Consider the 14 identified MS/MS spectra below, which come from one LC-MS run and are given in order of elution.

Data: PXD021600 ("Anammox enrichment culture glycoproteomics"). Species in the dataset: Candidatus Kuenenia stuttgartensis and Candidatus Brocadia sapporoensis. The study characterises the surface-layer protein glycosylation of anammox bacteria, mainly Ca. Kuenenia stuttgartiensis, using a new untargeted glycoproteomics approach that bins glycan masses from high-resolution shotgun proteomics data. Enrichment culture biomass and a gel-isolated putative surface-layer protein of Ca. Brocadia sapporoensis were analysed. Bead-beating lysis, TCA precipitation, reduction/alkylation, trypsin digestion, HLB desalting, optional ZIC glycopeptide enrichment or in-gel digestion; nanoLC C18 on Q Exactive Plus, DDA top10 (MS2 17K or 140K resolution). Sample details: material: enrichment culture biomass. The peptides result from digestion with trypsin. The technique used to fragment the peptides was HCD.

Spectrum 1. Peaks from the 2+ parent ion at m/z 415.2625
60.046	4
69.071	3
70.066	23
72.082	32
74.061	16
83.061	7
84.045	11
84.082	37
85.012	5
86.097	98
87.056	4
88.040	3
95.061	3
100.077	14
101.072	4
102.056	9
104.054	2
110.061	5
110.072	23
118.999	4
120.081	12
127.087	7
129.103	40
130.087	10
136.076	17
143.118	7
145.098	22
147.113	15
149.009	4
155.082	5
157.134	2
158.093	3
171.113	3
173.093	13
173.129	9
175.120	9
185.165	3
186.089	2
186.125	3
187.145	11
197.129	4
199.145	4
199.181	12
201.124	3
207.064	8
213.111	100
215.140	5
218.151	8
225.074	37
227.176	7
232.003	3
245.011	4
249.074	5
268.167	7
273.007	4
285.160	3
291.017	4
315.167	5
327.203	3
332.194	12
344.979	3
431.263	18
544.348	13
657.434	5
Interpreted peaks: 147.113 [y1 +K], 218.151 [y2 +A], 332.194 [y3 +N], 431.263 [y4 +V], 544.348 [y5 +I], 657.434 [y6 +L], 173.093 [b2 +AT], 129.103 [y1-H2O], 130.087 [y1-NH3], 201.124 [y2-NH3], 315.167 [y3-NH3], 155.082 [b2-H2O], 268.167 [b3-H2O], 145.098 [a2], 327.203 [int. IVN], 72.082 [imm(V)], 74.061 [imm(T)], 84.082 [imm(K-NH3)], 86.097 [imm(L/I)], 87.056 [imm(N)]
Proposed peptide: ATLIVNAK (prob. 99%)

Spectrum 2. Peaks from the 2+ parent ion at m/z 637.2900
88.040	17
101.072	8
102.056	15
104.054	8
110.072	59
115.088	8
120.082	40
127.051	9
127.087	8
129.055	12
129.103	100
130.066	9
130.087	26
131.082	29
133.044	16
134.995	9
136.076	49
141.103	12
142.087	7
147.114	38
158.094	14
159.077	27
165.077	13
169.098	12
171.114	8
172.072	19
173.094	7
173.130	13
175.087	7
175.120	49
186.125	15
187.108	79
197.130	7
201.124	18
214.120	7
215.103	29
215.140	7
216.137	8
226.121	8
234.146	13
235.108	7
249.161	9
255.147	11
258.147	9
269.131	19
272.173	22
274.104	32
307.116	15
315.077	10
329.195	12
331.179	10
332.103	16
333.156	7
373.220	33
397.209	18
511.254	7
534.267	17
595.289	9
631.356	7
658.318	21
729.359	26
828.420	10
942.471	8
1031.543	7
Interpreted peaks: 147.114 [y1 +K], 234.146 [y2 +S], 397.209 [y3 +Y], 511.254 [y4 +N], 658.318 [y5 +F], 729.359 [y6 +A], 828.420 [y7 +V], 942.471 [y8 +N], 172.072 [b2 +NG], 332.103 [b3 +C(cam)], 129.103 [y1-H2O], 130.087 [y1-NH3], 216.137 [y2-H2O], 315.077 [b3-NH3], 333.156 [int. AFN], 120.082 [imm(F)], 133.044 [imm(C(cam))], 136.076 [imm(Y)]
Proposed peptide: NGC(cam)NVAFNYSK (prob. 99%)

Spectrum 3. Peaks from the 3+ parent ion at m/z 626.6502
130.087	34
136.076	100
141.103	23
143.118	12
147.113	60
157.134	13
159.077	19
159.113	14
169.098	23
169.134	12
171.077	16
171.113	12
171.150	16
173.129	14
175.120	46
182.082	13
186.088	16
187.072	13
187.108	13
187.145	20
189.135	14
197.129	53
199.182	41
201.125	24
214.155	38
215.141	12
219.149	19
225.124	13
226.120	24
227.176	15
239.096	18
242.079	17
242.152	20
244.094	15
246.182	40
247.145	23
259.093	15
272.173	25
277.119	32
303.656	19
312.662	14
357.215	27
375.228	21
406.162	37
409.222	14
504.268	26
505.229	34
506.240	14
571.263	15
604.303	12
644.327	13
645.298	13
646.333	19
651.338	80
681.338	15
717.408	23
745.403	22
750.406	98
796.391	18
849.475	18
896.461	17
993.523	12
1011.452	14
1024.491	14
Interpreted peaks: 147.113 [y1 +K], 246.182 [y2 +V], 375.228 [y3 +E], 504.268 [y4 +E], 651.338 [y5 +F], 750.406 [y6 +V], 849.475 [y7 +V], 993.523 [y9 +GS], 242.152 [b2 +QI], 130.087 [y1-NH3], 357.215 [y3-H2O], 225.124 [b2-NH3], 409.222 [b4-H2O], 681.338 [b7-H2O], 1011.452 [b11-H2O], 214.155 [a2], 244.094 [int. GAD], 406.162 [int. FEE], 505.229 [int. VFEE]
Proposed peptide: QIANNTGADGSVVFEEVK (prob. 99%)

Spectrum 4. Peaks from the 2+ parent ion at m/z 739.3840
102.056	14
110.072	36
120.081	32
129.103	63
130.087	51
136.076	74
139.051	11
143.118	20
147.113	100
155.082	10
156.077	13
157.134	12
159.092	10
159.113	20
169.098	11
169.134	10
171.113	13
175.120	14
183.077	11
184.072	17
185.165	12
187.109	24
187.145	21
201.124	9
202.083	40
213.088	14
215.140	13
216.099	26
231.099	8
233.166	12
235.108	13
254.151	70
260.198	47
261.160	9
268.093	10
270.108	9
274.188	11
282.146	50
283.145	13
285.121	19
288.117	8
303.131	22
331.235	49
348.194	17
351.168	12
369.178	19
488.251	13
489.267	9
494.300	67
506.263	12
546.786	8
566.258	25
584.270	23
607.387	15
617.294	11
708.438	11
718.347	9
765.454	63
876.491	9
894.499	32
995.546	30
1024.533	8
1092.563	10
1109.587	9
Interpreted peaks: 147.113 [y1 +K], 260.198 [y2 +I], 331.235 [y3 +A], 494.300 [y4 +Y], 607.387 [y5 +I], 708.438 [y6 +T], 765.454 [y7 +G], 894.499 [y8 +E], 995.546 [y9 +T], 1109.587 [y10 +N], 183.077 [b2 +(pyro)-QA], 282.146 [b3 +V], 369.178 [b4 +S], 584.270 [b6 +NT], 129.103 [y1-H2O], 130.087 [y1-NH3], 876.491 [y8-H2O], 489.267 [y9-H2O++], 1092.563 [y10-NH3], 546.786 [y10-NH3++], 351.168 [b4-H2O], 566.258 [b6-H2O], 155.082 [a2], 254.151 [a3], 143.118 [int. AV-CO], 159.113 [int. VS-CO], 169.098 [int. VS-H2O], 171.113 [int. AV], 184.072 [int. SN-H2O], 187.109 [int. VS], 187.145 [int. TI-CO], 202.083 [int. SN], 213.088 [int. TE-H2O], 215.140 [int. TI], 216.099 [int. NT], 231.099 [int. TE], 235.108 [int. YA], 285.121 [int. SNT-H2O], 303.131 [int. SNT], 348.194 [int. IYA], 102.056 [imm(E)], 136.076 [imm(Y)]
Proposed peptide: (pyro)-QAVSNTEGTIYAIK (prob. 99%)

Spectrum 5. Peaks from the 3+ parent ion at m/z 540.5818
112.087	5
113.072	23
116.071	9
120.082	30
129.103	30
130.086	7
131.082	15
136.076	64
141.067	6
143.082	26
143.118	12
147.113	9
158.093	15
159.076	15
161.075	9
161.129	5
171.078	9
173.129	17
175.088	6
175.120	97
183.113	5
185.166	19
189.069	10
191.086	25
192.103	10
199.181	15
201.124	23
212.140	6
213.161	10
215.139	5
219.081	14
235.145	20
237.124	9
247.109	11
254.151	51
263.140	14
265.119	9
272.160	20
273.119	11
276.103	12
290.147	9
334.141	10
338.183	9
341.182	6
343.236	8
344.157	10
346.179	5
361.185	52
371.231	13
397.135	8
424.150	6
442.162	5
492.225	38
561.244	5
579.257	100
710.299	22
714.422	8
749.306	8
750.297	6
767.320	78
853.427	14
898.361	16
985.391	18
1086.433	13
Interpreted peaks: 175.120 [y1 +R], 290.147 [y2 +D], 361.185 [y3 +A], 492.225 [y4 +M], 579.257 [y5 +S], 710.299 [y6 +M], 767.320 [y7 +G], 898.361 [y8 +M], 985.391 [y9 +S], 1086.433 [y10 +T], 159.076 [b2 +AS], 272.160 [b3 +I], 371.231 [b4 +V], 158.093 [y1-NH3], 273.119 [y2-NH3], 344.157 [y3-NH3], 561.244 [y5-H2O], 749.306 [y7-H2O], 750.297 [y7-NH3], 141.067 [b2-H2O], 254.151 [b3-H2O], 131.082 [a2], 343.236 [a4], 161.075 [int. MG-CO], 173.129 [int. SI-CO], 183.113 [int. SI-H2O], 185.166 [int. IV-CO], 189.069 [int. MG], 191.086 [int. SM-CO], 201.124 [int. SI], 213.161 [int. IV], 219.081 [int. SM], 235.145 [int. VY-CO], 237.124 [int. YT-CO], 247.109 [int. YT-H2O], 263.140 [int. VY], 265.119 [int. YT], 276.103 [int. SMG], 112.087 [imm(R-NH3)], 136.076 [imm(Y)]
Proposed peptide: ASIVYTSMGMSMADR (prob. 99%)

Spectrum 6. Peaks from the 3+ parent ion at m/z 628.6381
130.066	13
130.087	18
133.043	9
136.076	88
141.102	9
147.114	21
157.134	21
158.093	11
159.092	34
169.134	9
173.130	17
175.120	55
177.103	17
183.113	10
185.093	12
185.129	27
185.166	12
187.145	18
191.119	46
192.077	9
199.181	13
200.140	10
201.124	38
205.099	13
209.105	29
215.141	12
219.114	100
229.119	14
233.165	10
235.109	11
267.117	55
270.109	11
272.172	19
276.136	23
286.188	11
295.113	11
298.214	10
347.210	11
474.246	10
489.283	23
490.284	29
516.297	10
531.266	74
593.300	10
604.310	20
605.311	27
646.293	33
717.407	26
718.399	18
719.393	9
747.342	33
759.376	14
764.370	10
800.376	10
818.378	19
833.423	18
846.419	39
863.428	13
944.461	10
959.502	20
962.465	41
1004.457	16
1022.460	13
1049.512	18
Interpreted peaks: 175.120 [y1 +R], 474.246 [y4 +ANN], 531.266 [y5 +G], 646.293 [y6 +D], 747.342 [y7 +T], 818.378 [y8 +A], 219.114 [b2 +AF], 276.136 [b3 +G], 158.093 [y1-NH3], 800.376 [y8-H2O], 1004.457 [y10-H2O], 191.119 [a2]
Proposed peptide: AFGVEGTTVGFATDGANNR (prob. 99%)

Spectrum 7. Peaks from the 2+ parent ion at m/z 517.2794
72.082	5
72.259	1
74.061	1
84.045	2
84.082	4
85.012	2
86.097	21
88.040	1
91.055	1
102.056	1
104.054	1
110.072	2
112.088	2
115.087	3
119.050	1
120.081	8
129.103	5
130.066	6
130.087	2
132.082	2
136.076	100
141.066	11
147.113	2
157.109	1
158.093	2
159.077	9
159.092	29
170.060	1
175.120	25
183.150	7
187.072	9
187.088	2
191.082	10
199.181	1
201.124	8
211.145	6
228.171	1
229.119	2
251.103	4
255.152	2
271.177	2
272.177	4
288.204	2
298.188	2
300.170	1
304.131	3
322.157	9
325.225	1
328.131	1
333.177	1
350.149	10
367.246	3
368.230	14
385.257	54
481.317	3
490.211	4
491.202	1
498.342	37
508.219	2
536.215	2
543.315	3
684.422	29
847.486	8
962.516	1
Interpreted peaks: 175.120 [y1 +R], 288.204 [y2 +I], 385.257 [y3 +P], 498.342 [y4 +I], 684.422 [y5 +W], 847.486 [y6 +Y], 962.516 [y7 +D], 187.072 [b2 +AD], 536.215 [b4 +YW], 157.109 [y1-H2O], 158.093 [y1-NH3], 271.177 [y2-NH3], 367.246 [y3-H2O], 368.230 [y3-NH3], 481.317 [y4-NH3], 159.077 [a2], 508.219 [a4], 183.150 [int. IP-CO], 211.145 [int. IP], 272.177 [int. WI-CO], 300.170 [int. WI], 322.157 [int. YW-CO], 350.149 [int. YW], 86.097 [imm(L/I)], 88.040 [imm(D)], 112.088 [imm(R-NH3)], 136.076 [imm(Y)], 159.092 [imm(W)]
Proposed peptide: ADYWIPIR (prob. 99%)

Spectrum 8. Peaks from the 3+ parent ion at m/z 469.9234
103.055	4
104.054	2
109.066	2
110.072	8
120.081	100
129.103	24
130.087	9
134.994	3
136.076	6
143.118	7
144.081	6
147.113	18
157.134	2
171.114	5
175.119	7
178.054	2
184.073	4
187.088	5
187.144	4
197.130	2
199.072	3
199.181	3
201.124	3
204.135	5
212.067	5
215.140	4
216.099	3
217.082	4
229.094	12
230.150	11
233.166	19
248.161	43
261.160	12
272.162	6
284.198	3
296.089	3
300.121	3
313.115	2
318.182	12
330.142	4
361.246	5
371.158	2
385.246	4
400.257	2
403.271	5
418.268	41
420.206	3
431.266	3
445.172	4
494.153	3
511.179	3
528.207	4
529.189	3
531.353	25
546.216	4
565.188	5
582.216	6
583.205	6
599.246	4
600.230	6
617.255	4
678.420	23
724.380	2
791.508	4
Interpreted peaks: 147.113 [y1 +K], 248.161 [y2 +T], 361.246 [y3 +I], 418.268 [y4 +G], 531.353 [y5 +L], 678.420 [y6 +F], 791.508 [y7 +L], 229.094 [b2 +NN], 330.142 [b3 +T], 445.172 [b4 +D], 546.216 [b5 +T], 617.255 [b6 +A], 129.103 [y1-H2O], 130.087 [y1-NH3], 230.150 [y2-H2O], 400.257 [y4-H2O], 201.124 [y4-NH3++], 212.067 [b2-NH3], 313.115 [b3-NH3], 528.207 [b5-H2O], 529.189 [b5-NH3], 599.246 [b6-H2O], 600.230 [b6-NH3], 143.118 [int. LG-CO], 171.114 [int. LG], 187.144 [int. IT-CO], 197.130 [int. IT-H2O], 199.072 [int. TD-H2O], 215.140 [int. IT], 216.099 [int. NT], 217.082 [int. TD], 233.166 [int. LF-CO], 261.160 [int. LF], 272.162 [int. GIT], 284.198 [int. LGI], 318.182 [int. FLG], 385.246 [int. LGIT], 431.266 [int. LFLG], 120.081 [imm(F)]
Proposed peptide: NNTDTALFLGITK (prob. 99%)

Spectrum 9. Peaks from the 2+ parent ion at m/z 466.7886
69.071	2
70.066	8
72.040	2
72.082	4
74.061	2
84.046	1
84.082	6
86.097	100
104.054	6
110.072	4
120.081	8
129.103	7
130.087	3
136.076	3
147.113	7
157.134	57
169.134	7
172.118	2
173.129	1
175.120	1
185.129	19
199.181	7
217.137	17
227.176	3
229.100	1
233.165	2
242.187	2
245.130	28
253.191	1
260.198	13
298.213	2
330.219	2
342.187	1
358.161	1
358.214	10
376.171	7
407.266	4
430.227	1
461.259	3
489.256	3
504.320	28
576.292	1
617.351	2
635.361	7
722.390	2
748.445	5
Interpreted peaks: 147.113 [y1 +K], 260.198 [y2 +I], 407.266 [y3 +F], 504.320 [y4 +P], 635.361 [y5 +M], 748.445 [y6 +I], 185.129 [b2 +AL], 298.213 [b3 +I], 129.103 [y1-H2O], 130.087 [y1-NH3], 242.187 [y2-H2O], 157.134 [a2], 199.181 [int. LI-CO], 217.137 [int. PF-CO], 227.176 [int. LI], 229.100 [int. MP], 245.130 [int. PF], 342.187 [int. IMP], 358.214 [int. PFI], 376.171 [int. MPF], 489.256 [int. IMPF], 70.066 [imm(P)], 84.082 [imm(K-NH3)], 86.097 [imm(L/I)], 104.054 [imm(M)], 120.081 [imm(F)]
Proposed peptide: ALIMPFIK (prob. 99%)

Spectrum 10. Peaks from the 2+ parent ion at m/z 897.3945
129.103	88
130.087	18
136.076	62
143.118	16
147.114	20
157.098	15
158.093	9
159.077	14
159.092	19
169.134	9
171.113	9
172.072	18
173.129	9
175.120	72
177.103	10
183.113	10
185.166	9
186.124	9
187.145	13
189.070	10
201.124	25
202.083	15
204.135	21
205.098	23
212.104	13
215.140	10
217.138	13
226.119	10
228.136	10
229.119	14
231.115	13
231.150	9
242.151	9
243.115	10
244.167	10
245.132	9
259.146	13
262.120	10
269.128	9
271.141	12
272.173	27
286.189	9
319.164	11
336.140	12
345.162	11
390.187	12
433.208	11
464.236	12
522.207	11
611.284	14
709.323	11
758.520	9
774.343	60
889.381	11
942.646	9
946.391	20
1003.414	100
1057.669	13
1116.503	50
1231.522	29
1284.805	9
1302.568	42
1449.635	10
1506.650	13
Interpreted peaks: 175.120 [y1 +R], 611.284 [y5], 774.343 [y6 +Y], 889.381 [y7 +D], 946.391 [y8 +G], 1003.414 [y9 +G], 1116.503 [y10 +I], 1231.522 [y11 +D], 1302.568 [y12 +A], 1449.635 [y13 +F], 1506.650 [y14 +G], 157.098 [b2 +GV], 345.162 [b4 +MG], 158.093 [y1-NH3], 129.103 [a2], 143.118 [int. IG-CO], 171.113 [int. IG], 177.103 [int. GF-CO], 189.070 [int. MG], 201.124 [int. DI-CO], 205.098 [int. GF], 228.136 [int. IGG], 229.119 [int. DI], 336.140 [int. MGF], 136.076 [imm(Y)]
Proposed peptide: GVMGFADIGGDYGSYER (prob. 99%)

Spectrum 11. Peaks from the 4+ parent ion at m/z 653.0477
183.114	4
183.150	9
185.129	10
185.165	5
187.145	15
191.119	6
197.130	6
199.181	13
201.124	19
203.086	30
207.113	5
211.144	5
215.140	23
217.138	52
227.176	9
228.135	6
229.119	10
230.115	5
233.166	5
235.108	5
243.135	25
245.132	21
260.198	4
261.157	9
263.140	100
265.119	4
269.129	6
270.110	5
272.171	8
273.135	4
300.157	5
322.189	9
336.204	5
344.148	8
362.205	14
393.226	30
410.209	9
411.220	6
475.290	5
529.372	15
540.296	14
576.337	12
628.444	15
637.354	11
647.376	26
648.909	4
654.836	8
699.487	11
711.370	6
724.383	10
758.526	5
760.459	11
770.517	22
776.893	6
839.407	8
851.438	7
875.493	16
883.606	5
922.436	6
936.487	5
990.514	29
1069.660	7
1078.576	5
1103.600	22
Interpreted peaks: 322.189 [y2 +FR], 393.226 [y3 +A], 540.296 [y4 +F], 637.354 [y5 +P], 724.383 [y6 +S], 839.407 [y7 +D], 185.129 [b2 +AL]
Proposed peptide: ALYNWWYDDRSHYDSPFAFR (prob. 90%)

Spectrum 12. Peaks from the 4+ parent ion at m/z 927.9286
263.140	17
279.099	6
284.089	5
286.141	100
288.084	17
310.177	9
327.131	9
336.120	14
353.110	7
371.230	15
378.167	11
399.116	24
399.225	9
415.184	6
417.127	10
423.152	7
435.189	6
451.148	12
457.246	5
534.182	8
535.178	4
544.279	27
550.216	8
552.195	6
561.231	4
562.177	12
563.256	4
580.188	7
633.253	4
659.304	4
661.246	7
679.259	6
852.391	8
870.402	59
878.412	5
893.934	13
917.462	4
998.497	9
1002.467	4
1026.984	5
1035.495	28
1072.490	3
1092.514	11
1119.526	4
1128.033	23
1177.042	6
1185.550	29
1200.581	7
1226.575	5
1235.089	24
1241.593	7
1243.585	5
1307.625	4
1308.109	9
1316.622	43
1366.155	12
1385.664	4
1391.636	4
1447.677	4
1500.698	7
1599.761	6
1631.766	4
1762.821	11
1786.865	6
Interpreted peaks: 310.177 [y2 +YK], 457.246 [y3 +F], 544.279 [y4 +S], 659.304 [y5 +D], 870.402 [y7 +PN], 998.497 [y8 +K], 1241.593 [y10 +GW], 1786.865 [y14], 893.934 [y14++], 1035.495 [y17++ +PAD], 1092.514 [y18++ +N], 1128.033 [y19++ +A], 1185.550 [y20++ +D], 1235.089 [y21++ +V], 1316.622 [y22++ +Y], 1366.155 [y23++ +V], 1447.677 [y24++ +Y], 286.141 [b3 +DLG], 399.225 [b4 +I], 852.391 [y7-H2O], 1026.984 [y17-NH3++], 1119.526 [y19-NH3++], 1177.042 [y20-NH3++], 1226.575 [y21-NH3++], 1308.109 [y22-NH3++], 371.230 [a4], 263.140 [int. YV], 279.099 [int. DY], 288.084 [int. DGD], 327.131 [int. PND], 336.120 [int. GDY], 378.167 [int. DYV], 415.184 [int. GIED], 417.127 [int. EDGD], 435.189 [int. GDYV], 451.148 [int. DGDY], 561.231 [int. PNDSF]
Proposed peptide: DLGIEDGDYVYVDANPADRPYEGWKPNDSFYK (prob. 99%)

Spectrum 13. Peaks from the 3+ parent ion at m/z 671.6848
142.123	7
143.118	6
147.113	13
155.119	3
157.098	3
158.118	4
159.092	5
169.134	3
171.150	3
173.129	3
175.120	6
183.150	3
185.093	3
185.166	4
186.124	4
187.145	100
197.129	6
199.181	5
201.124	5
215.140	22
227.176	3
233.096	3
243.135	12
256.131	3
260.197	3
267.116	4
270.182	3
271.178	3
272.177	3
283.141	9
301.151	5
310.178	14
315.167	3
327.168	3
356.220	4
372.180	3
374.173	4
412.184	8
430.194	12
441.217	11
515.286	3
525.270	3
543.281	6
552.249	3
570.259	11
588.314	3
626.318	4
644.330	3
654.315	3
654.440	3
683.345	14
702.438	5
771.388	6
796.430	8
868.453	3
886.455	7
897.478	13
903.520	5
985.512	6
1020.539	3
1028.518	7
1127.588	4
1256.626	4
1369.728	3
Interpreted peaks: 147.113 [y1 +K], 310.178 [y2 +Y], 441.217 [y3 +M], 570.259 [y4 +E], 683.345 [y5 +L], 796.430 [y6 +L], 897.478 [y7 +T], 1028.518 [y8 +M], 1127.588 [y9 +V], 1256.626 [y10 +E], 1369.728 [y11 +I], 215.140 [b2 +TI], 515.286 [b5 +DGK], 644.330 [b6 +E], 886.455 [b8 +IE], 552.249 [y4-H2O], 197.129 [b2-H2O], 626.318 [b6-H2O], 868.453 [b8-H2O], 187.145 [a2], 186.124 [int. GK], 199.181 [int. LL-CO], 227.176 [int. LL], 233.096 [int. MT], 243.135 [int. EI], 301.151 [int. DGK], 315.167 [int. GKE], 356.220 [int. LLE], 372.180 [int. EIE], 374.173 [int. LEM], 430.194 [int. DGKE]
Proposed peptide: TIDGKEIEVMTLLEMYK (prob. 99%)

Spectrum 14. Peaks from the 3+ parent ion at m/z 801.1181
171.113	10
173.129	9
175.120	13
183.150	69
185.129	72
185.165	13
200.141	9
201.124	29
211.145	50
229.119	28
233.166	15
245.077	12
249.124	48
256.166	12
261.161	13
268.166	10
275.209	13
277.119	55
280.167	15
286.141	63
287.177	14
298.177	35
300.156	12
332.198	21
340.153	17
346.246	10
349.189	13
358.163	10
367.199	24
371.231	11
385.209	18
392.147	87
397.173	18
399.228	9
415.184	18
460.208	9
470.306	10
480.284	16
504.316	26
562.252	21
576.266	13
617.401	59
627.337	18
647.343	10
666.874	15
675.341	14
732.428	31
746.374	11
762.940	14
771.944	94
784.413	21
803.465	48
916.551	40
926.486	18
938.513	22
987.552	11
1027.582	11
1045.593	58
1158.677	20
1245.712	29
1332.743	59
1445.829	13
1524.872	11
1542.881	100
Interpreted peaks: 275.209 [y2 +KK], 346.246 [y3 +A], 504.316 [y5 +GT], 617.401 [y6 +L], 732.428 [y7 +D], 803.465 [y8 +A], 916.551 [y9 +L], 1045.593 [y10 +E], 1158.677 [y11 +I], 1245.712 [y12 +S], 1332.743 [y13 +S], 666.874 [y13++], 1445.829 [y14 +L], 1542.881 [y15 +P], 771.944 [y15++], 185.129 [b2 +AI], 332.198 [b3 +F], 576.266 [b5 +ED], 746.374 [b7 +LG], 1027.582 [y10-H2O], 1524.872 [y15-H2O], 762.940 [y15-H2O++], 171.113 [int. LG], 173.129 [int. LS-CO], 183.150 [int. IP-CO], 200.141 [int. AK], 201.124 [int. LS], 211.145 [int. IP], 229.119 [int. DL], 233.166 [int. IF-CO], 245.077 [int. ED], 249.124 [int. FE-CO], 261.161 [int. IF], 268.166 [int. GIP], 277.119 [int. FE], 280.167 [int. PLS-H2O], 286.141 [int. DLG], 298.177 [int. PLS], 300.156 [int. LAD], 340.153 [int. EDL-H2O], 358.163 [int. EDL], 385.209 [int. PLSS], 392.147 [int. FED], 399.228 [int. DLGI], 415.184 [int. EDLG], 627.337 [int. PLSSIE]
Proposed peptide: AIFEDLGIPLSSIELADLGTAKK (prob. 99%)